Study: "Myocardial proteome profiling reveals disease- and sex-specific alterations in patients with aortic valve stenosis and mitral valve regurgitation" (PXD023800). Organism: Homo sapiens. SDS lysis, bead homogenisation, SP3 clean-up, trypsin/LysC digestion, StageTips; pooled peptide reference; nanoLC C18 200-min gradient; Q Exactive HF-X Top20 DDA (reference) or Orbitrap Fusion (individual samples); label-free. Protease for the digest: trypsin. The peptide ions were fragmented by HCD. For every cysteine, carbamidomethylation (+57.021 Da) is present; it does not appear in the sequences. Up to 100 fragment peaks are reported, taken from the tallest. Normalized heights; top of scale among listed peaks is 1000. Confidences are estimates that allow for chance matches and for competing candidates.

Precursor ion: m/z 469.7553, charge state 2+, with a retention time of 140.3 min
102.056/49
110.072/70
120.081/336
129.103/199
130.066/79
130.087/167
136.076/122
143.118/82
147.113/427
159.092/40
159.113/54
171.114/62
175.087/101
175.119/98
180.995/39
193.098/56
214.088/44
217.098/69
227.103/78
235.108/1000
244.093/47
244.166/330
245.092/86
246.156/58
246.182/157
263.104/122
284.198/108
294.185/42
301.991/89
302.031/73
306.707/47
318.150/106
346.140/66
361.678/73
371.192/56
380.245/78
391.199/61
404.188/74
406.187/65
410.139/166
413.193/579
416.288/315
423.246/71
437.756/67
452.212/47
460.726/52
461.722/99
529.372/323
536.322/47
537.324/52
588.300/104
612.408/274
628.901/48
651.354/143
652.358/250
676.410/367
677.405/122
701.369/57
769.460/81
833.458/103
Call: DFM(ox)IGLVK
ID confidence: 0.99
Mods: oxidation on M3; Monoisotopic mass: 937.4943 Da; Mass error: +1.9 ppm; Explained intensity: 54%; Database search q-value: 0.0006; Precursor neutral mass: 937.496 Da
Labelled peaks: 120.081 immonium F, 129.103 y1-H2O, 130.087 y1-NH3, 143.118 internal IG-CO, 147.113 y1, 171.114 internal IG, 235.108 a2, 245.092 b2-H2O, 246.182 y2, 263.104 b2, 284.198 internal IGL, 318.150 internal M(ox)IG, 346.140 b3-CH4SO, 410.139 b3, 416.288 y4, 437.756 precursor-CH4SO++, 529.372 y5, 612.408 y6-CH4SO, 676.410 y6